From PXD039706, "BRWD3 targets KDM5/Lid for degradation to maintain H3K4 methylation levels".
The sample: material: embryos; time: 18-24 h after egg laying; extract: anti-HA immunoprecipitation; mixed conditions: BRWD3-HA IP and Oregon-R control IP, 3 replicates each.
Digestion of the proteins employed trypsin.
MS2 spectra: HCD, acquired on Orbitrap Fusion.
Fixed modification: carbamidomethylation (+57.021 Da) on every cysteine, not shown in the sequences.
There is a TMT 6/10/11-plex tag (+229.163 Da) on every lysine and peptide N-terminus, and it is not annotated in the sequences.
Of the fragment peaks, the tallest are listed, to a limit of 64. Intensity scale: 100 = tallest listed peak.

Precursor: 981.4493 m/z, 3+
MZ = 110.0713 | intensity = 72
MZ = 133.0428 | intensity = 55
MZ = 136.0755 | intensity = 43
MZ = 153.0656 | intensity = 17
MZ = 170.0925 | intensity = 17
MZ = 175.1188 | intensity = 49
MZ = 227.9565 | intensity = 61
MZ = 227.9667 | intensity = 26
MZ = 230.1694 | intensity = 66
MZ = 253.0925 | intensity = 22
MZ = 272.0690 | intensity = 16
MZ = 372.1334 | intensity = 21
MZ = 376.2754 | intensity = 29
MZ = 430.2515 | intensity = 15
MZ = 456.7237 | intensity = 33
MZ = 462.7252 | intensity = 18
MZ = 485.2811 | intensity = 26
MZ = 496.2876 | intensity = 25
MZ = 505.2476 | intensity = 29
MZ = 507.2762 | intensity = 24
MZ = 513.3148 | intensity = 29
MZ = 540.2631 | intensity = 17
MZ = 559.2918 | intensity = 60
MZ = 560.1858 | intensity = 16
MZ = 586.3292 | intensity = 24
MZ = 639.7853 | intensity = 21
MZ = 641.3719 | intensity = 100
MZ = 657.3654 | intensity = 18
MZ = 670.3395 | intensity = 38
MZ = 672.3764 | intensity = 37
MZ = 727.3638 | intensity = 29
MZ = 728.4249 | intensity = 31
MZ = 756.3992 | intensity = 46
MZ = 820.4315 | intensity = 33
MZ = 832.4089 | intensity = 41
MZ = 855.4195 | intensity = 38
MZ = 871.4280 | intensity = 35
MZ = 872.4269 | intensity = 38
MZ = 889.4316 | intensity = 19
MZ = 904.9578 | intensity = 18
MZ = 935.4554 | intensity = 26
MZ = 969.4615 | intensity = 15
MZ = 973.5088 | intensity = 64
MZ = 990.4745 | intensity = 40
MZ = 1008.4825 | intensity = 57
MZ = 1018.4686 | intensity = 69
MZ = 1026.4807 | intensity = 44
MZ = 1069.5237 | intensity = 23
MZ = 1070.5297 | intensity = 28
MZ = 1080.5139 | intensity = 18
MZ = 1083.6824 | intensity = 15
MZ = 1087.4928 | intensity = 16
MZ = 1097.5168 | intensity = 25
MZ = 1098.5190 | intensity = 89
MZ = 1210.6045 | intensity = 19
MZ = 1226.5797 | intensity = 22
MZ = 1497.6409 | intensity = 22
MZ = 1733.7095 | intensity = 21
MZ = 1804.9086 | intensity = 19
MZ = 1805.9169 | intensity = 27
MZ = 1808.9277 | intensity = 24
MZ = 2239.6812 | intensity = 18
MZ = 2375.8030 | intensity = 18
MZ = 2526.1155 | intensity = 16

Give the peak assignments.
175.1188 y1+ +R, 513.3148 y4+ +PQI, 641.3719 y6+ +GA, 756.3992 y7+ +D, 871.4280 y8+ +D, 1008.4825 y9+ +H, 540.2631 y10++ +A, 507.2762 b3+ +GYG, 670.3395 b4+ +Y, 727.3638 b5+ +G, 855.4195 b6+ +Q, 969.4615 b8+ +GG, 1026.4807 b9+ +G, 1097.5168 b10+ +A, 1210.6045 b11+ +L, 496.2876 y4-NH3+, 990.4745 y9-H2O+, 1069.5237 a10+, 110.0713 immonium H, 133.0428 immonium C(cam), 136.0755 immonium Y, 230.1694 whole tag, 872.4269 y8+ isotope, 1070.5297 a10+ isotope

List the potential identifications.
1) GYGYGQGGGALQSDCYAHDDGAPQIR | very strong